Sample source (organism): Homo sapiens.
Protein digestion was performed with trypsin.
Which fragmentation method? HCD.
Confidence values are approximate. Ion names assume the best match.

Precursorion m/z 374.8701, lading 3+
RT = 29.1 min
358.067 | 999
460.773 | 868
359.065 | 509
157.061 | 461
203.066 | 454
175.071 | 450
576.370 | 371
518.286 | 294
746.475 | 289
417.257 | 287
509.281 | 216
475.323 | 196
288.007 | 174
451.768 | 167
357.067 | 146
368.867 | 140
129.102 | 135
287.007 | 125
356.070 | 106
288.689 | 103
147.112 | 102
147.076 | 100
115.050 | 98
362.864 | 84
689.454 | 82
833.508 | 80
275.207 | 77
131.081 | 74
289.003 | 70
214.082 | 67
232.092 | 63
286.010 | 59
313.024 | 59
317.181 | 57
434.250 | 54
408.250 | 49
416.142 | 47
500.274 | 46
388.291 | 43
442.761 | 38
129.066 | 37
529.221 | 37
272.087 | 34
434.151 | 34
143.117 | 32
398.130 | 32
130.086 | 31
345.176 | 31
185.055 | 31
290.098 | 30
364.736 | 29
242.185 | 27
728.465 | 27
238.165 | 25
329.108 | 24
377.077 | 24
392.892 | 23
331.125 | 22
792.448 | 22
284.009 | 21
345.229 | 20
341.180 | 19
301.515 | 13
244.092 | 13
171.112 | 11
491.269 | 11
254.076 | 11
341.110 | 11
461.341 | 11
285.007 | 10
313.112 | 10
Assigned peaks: 147.11 (y1), 275.21 (y2), 388.29 (y3), 475.32 (y4), 238.17 (y4(2+)), 576.37 (y5), 288.69 (y5(2+)), 689.45 (y6), 345.23 (y6(2+)), 746.48 (y7), 833.51 (y8), 417.26 (y8(2+)), 460.77 (y9(2+)), 518.29 (y10(2+)), 203.07 (b2), 290.10 (b3), 434.15 (b5), 129.10 (y1-H2O), 130.09 (y1-NH3), 728.47 (y7-H2O), 364.74 (y7-H2O(2+)), 408.25 (y8-H2O(2+)), 451.77 (y9-H2O(2+)), 509.28 (y10-H2O(2+)), 185.06 (b2-H2O), 272.09 (b3-H2O), 416.14 (b5-H2O), 529.22 (b6-H2O), 175.07 (a2), 368.87 (parent-H2O(3+)), 143.12 (int. GL-CO), 171.11 (int. GL), 214.08 (int. SSG-H2O), 232.09 (int. SSG), 242.19 (int. LK), 345.18 (int. SSGL)
Peptide call: SDSSGLTSLKK
Probability: 0.99
Modifications: none
Molecular formula: C46H83N13O19
Mass error: -3.9 ppm
Matched intensity: 58%
Protein's organism: Homo sapiens